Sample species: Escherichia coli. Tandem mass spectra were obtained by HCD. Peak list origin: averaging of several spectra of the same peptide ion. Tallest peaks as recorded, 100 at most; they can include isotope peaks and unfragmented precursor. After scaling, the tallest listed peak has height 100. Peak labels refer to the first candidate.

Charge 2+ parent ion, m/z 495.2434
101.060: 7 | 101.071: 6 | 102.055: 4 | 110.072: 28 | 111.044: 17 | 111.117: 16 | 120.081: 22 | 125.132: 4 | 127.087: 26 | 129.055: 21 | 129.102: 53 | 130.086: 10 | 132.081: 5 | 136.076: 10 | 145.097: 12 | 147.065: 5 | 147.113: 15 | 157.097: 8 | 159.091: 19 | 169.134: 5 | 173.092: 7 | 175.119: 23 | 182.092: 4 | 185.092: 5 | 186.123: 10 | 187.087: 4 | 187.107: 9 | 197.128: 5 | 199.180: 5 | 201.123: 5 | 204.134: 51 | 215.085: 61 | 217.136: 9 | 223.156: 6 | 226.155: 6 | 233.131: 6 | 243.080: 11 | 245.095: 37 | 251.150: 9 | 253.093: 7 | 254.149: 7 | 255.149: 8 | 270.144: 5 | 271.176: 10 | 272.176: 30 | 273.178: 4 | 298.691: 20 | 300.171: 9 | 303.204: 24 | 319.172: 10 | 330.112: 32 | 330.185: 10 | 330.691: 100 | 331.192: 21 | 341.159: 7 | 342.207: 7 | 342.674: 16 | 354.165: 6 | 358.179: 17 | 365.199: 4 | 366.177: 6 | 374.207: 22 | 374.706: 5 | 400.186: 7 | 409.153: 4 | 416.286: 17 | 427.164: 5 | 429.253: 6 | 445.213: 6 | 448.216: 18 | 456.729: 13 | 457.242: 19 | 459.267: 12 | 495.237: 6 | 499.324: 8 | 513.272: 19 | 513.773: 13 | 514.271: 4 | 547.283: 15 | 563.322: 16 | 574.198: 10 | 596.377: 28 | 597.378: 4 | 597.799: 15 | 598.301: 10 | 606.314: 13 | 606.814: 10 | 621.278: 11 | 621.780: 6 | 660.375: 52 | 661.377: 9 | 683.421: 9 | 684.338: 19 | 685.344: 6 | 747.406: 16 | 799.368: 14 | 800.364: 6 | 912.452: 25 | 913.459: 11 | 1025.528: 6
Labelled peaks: 129.102 y1-H2O, 130.086 y1-NH3, 147.113 y1, 186.123 y2-H2O, 187.107 y2-NH3, 204.134 y2, 215.085 a2, 243.080 b2, 298.691 y6-CH4SO^2+, 303.204 y3, 330.112 b3, 330.691 y6^2+, 331.192 y6^2+ isotope, 342.207 y7-CH4SO^2+, 358.179 int PM[Oxidation]I, 365.199 y7-H2O^2+, 374.207 y7^2+, 374.706 y7^2+ isotope, 409.153 b4-H2O, 416.286 y4, 427.164 b4, 445.213 int SPM[Oxidation]I, 457.242 int PM[Oxidation]IV, 495.237 p^2+, 499.324 y5-CH4SO, 514.271 int PM[Oxidation]IVG, 563.322 y5, 574.198 b5, 596.377 y6-CH4SO, 597.378 y6-CH4SO isotope, 660.375 y6, 661.377 y6 isotope, 747.406 y7
Best candidate: C[Pyro-carbamidomethyl]VSPM[Oxidation]IVGK, almost certain
Explained intensity: 48% | Bonds covered: 7 of 8 | Residues whose order the peaks leave open: C1-V2